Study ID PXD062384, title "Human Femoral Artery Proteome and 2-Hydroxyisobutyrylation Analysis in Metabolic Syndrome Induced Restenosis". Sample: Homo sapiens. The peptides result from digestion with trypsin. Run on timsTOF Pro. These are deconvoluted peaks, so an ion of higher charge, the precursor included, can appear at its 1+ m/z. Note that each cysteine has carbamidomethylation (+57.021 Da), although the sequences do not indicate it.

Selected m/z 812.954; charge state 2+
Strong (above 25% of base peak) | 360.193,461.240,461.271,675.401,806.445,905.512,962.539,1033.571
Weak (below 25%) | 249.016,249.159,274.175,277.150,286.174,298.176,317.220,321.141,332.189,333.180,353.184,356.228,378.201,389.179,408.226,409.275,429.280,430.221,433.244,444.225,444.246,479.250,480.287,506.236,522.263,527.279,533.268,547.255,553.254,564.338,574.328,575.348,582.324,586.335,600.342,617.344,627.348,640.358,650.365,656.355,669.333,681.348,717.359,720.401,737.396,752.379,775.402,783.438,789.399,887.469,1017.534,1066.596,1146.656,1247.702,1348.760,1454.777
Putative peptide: YITTIAGVMTLSQVK
Estimated probability: 99%
Modified residues: none | Elemental formula: C73H125N17O22S | Calculated monoisotopic mass: 1623.8906 Da | Taxon: Homo sapiens | Precursor neutral mass: 1623.893 Da
Fragment matches:
ion	m/z
a2	249.16
b2	277.15
internal TIA	286.17
y3-18	356.23
b3-18	360.19
b3	378.20
y4-17	444.25
b4-18	461.24
y4	461.27
b4	479.25
b5-18	574.33
y6	675.40
b7	720.40
y7	806.45
y8	905.51
y9	962.54
y10	1033.57
y11	1146.66
y12	1247.70
y13	1348.76